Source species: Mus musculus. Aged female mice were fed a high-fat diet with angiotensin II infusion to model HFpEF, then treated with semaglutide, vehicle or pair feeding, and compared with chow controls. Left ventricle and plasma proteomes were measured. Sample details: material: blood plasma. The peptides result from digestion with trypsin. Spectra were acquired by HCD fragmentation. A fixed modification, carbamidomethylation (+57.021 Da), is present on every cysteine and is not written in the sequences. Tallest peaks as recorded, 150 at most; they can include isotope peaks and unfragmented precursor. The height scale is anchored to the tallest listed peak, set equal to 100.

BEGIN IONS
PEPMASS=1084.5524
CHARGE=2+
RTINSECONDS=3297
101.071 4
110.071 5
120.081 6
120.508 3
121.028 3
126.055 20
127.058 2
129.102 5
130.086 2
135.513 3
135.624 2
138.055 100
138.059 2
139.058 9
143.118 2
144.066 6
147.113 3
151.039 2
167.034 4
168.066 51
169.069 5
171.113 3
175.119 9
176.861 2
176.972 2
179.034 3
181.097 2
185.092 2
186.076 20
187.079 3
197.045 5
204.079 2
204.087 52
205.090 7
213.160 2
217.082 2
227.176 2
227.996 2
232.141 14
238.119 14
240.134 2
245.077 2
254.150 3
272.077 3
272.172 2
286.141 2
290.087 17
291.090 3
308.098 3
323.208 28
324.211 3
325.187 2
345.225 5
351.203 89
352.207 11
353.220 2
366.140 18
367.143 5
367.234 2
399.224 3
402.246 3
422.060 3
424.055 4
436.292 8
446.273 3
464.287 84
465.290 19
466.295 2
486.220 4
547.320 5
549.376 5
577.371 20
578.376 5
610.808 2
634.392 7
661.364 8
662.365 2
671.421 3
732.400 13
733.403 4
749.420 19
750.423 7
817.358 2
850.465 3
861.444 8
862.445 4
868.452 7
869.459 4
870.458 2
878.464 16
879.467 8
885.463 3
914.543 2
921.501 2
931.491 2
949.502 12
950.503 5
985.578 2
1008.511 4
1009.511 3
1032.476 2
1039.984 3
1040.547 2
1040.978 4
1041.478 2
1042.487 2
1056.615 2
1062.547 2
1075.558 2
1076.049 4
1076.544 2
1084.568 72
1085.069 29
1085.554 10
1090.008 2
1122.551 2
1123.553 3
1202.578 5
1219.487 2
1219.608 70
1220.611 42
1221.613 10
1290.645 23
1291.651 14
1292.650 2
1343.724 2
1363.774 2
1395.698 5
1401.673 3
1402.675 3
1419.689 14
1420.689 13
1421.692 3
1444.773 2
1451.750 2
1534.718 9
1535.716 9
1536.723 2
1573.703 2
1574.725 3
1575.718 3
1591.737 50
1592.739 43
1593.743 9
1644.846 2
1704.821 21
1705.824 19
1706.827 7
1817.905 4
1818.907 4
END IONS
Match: [Delta:H(2)C(2)]-PGGLLLGDEAPNFEANTTIGR (confidence 90%)
Modified residues: an acetaldehyde adduct on the N-terminus | Calculated mass: 2167.0909 Da | Precursor error: -0.3 ppm | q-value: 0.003 | Organism: Mus musculus | Neutral mass: 2167.090 Da | Order not shown by the fragments: P1-G2
Ions assigned: imm F (120.08), GL-CO internal (143.12), GL internal (171.11), y1 (175.12), b2 (181.10), DE-CO internal (217.08), LL internal (227.18), y2 (232.14), b3 (238.12), DE internal (245.08), LGD internal (286.14), a4 (323.21), a4 isotope (324.21), y3 (345.23), b4 (351.20), b4 isotope (352.21), LLGD internal (399.22), a5 (436.29), y4 (446.27), b5 (464.29), b5 isotope (465.29), b5 2nd isotope (466.30), y5 (547.32), a6 (549.38), b6 (577.37), b6 isotope (578.38), b7 (634.39), y6 (661.36), y6 isotope (662.37), y7 (732.40), y7 isotope (733.40), b8 (749.42), b8 isotope (750.42), a9 (850.47), y8 (861.44), y8 isotope (862.45), b9 (878.46), b9 isotope (879.47), a10 (921.50), b10-H2O (931.49), b10 (949.50), b10 isotope (950.50), y9 (1008.51), y9 isotope (1009.51), p-H2O++ (1075.56), p-NH3++ (1076.05), p-NH3++ isotope (1076.54), y10 (1122.55), y10 isotope (1123.55), y11-NH3 (1202.58), y11 (1219.61), y11 isotope (1220.61), y11 2nd isotope (1221.61), y12 (1290.65), y12 isotope (1291.65), y12 2nd isotope (1292.65), y13-H2O (1401.67), y13-H2O isotope (1402.68), y13 (1419.69), y13 isotope (1420.69), y13 2nd isotope (1421.69), y14 (1534.72), y14 isotope (1535.72), y14 2nd isotope (1536.72), y15 (1591.74), y15 isotope (1592.74), y15 2nd isotope (1593.74), y16 (1704.82), y16 isotope (1705.82), y16 2nd isotope (1706.83), y17 (1817.91), y17 isotope (1818.91)